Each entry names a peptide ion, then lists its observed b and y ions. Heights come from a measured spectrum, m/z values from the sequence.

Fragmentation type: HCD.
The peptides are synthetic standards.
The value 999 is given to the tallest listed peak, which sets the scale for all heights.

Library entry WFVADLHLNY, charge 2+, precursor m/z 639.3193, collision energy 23
[182.08,83] <y1>
[296.12,59] <y2>
[334.15,688] <b2>
[409.21,24] <y3>
[433.22,202] <b3>
[472.75,15] <y8++>
[491.76,6] <b8++>
[504.26,38] <b4>
[546.27,72] <y4>
[548.78,110] <b9++>
[619.29,37] <b5>
[659.35,120] <y5>
[732.37,13] <b6>
[774.38,127] <y6>
[845.42,513] <y7>
[869.43,27] <b7>
[944.48,999] <y8>
[982.51,52] <b8>
[1091.55,194] <y9>
[1096.56,29] <b9>

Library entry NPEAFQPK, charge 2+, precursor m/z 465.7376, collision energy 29
[147.11,111] <y1>
[212.10,154] <b2>
[244.17,979] <y2>
[341.15,71] <b3>
[372.22,175] <y3>
[408.72,999] <y7++>
[412.18,48] <b4>
[519.29,298] <y4>
[590.33,638] <y5>
[719.37,449] <y6>
[816.43,75] <y7>

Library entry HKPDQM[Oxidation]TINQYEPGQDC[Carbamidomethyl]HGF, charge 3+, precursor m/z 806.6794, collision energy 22
[266.16,25] <b2>
[459.18,255] <y8++>
[478.24,18] <b4>
[484.24,53] <b8++>
[520.20,56] <y4>
[523.70,30] <y9++>
[541.26,63] <b9++>
[605.29,188] <b10++>
[635.22,31] <y5>
[669.26,18] <y11++>
[686.82,221] <b11++>
[726.29,25] <y12++>
[751.34,999] <b12++>
[820.30,19] <y7>
[892.41,44] <b15++>
[917.36,776] <y8>
[949.92,58] <b16++>
[967.47,61] <b8>
[970.90,29] <y16++>
[1046.40,137] <y9>
[1076.94,49] <y18++>
[1209.46,100] <y10>
[1451.56,19] <y12>
[1501.67,32] <b12>